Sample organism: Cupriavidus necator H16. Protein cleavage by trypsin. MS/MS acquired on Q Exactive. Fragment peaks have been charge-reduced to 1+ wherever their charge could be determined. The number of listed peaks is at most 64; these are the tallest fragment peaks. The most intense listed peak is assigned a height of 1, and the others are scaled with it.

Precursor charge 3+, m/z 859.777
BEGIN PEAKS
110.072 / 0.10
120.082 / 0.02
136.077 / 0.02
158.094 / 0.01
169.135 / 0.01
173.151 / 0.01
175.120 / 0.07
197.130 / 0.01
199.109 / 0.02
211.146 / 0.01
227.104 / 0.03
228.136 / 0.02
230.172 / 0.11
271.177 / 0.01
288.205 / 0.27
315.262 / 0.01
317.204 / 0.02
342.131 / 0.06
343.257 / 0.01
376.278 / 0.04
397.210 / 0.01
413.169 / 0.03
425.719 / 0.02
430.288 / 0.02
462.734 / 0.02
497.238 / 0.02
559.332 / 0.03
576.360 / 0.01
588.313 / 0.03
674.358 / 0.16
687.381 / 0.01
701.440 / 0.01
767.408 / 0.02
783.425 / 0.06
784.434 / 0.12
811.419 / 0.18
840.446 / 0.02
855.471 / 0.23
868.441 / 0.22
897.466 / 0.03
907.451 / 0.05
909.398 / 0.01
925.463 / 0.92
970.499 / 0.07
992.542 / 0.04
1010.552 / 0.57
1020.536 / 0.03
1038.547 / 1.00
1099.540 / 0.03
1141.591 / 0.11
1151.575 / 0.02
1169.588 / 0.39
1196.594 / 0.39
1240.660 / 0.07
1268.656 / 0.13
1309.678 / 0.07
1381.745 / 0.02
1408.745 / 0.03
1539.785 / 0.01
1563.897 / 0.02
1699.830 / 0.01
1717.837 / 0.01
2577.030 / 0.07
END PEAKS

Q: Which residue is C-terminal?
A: The residue is arginine (R).

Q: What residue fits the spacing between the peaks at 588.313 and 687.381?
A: Spacing 99.068 -> valine (V), residue mass 99.068.

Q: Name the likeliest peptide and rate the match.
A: (tmt)-LSEDHGGLMVLPEDAPVGQDIR
Estimated probability: 0.99

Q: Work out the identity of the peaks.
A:
y1: 175.120
y2: 288.205
y5: 588.313
y6: 687.381
y7: 784.434
y8: 855.471
y9: 970.499
y10: 1099.540
y11: 1196.594
y12: 1309.678
y13: 1408.745
y14: 1539.785
b1: 343.257
b2: 430.288
b3: 559.332
b4: 674.358
b5: 811.419
b6: 868.441
b7: 925.463
b8: 1038.547
b9: 1169.588
b10: 1268.656
b11: 1381.745
y1-NH3: 158.094
y2-NH3: 271.177
y7-NH3: 767.408
b5-H2O^2+: 397.210
b6-H2O^2+: 425.719
b7-H2O: 907.451
b8-H2O: 1020.536
b9-H2O: 1151.575
a1: 315.262
a5: 783.425
a6: 840.446
a7: 897.466
a8: 1010.552
a9: 1141.591
a10: 1240.660
internal PV-CO: 169.135
internal PV: 197.130
internal PE-CO: 199.109
internal LP: 211.146
internal PE: 227.104
internal GGL: 228.136
internal PED: 342.131
internal PEDA: 413.169
internal PVGQD: 497.238
immonium H: 110.072
cleaved tag: 230.172